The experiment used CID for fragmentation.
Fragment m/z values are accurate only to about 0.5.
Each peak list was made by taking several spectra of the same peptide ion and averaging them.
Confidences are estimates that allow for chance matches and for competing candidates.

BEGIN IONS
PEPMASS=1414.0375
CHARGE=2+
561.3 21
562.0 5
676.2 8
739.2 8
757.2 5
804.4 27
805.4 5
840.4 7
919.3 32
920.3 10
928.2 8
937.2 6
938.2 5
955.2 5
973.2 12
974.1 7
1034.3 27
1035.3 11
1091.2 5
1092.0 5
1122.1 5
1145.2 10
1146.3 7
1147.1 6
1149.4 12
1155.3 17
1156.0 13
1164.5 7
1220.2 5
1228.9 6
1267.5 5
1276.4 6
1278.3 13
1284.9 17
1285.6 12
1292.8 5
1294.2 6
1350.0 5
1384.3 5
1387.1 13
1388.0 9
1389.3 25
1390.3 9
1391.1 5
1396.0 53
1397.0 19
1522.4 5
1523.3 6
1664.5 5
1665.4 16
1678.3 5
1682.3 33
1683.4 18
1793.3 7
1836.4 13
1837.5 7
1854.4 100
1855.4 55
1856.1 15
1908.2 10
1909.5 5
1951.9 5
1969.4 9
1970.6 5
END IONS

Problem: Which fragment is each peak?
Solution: 561.3 is y5; 676.2 is y6; 804.4 is y7; 919.3 is y8; 1034.3 is y9; 1149.4 is y10; 1278.3 is y11; 1522.4 is y13; 1682.3 is y14; 1854.4 is y16; 1969.4 is y17; 1284.9 is y22 2+; 757.2 is b6; 973.2 is b8; 1145.2 is b10; 1678.3 is b14; 1793.3 is b15; 1389.3 is y12-H2O; 1664.5 is y14-H2O; 1665.4 is y14-NH3; 1836.4 is y16-H2O; 739.2 is b6-H2O; 840.4 is b7-H2O; 955.2 is b8-H2O; 805.4 is y7 isotope; 920.3 is y8 isotope; 974.1 is b8 isotope; 1035.3 is y9 isotope; 1146.3 is b10 isotope; 1390.3 is y12-H2O isotope; 1683.4 is y14 isotope; 1855.4 is y16 isotope; 1970.6 is y17 isotope

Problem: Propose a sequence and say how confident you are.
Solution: EELEQQTDGDC[Carbamidomethyl]DEEDDDKDGEMPK [confident]

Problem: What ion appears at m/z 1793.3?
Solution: Ion: b15. m/z: 1793.3. Corresponds to the first 15 residues (EELEQQTDGDCDEED), charge 1+.

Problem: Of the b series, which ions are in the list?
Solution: b6, b8, b10, b14 and b15.